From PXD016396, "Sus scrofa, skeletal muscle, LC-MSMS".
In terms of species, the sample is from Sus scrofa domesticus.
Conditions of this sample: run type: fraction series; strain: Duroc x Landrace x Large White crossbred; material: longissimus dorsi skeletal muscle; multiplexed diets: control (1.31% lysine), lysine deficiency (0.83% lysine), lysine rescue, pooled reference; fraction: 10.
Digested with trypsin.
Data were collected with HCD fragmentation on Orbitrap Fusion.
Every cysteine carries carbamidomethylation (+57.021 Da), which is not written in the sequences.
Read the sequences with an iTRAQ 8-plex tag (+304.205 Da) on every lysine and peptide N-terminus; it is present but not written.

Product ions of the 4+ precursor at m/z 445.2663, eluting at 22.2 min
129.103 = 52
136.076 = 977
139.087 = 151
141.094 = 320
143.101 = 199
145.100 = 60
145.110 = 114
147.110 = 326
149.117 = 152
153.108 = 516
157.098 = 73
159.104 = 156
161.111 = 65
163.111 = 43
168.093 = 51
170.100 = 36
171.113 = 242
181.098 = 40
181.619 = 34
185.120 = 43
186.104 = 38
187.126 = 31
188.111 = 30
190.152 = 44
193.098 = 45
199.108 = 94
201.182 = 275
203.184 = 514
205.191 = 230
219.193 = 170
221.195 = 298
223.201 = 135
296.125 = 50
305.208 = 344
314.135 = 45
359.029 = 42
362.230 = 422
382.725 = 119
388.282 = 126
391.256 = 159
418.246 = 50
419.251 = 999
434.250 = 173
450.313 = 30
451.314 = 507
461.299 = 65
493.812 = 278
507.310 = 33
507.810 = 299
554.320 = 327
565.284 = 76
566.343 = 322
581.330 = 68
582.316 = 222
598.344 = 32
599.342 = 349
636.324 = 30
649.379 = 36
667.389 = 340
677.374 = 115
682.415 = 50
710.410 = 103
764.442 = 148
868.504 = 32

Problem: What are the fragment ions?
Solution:
451.314,y1+ +K
566.343,y2+ +D
667.389,y3+ +T
764.442,y4+ +P
382.725,y4++
362.230,b1+ +G
419.251,b2+ +G
582.316,b3+ +Y
507.810,b4++ +K
649.379,y3-H2O+
598.344,b6-NH3++
391.256,a2+
554.320,a3+
171.113,int PT-CO
181.098,int PT-H2O
199.108,int PT
296.125,int PTD-H2O
314.135,int PTD
136.076,imm Y

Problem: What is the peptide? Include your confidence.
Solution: GGYKPTDK (almost certain)

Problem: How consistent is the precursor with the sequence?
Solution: The computed m/z is 445.2698; the error is therefore -7.9 ppm.

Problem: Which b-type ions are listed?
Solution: b1, b2, b3 and b4.

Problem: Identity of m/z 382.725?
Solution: m/z 382.725 = y4++; the last 4 residues (PTDK), charge 2+.

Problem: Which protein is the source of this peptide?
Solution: Creatine kinase M-type (CKM, Q5XLD3), residues 98 to 105.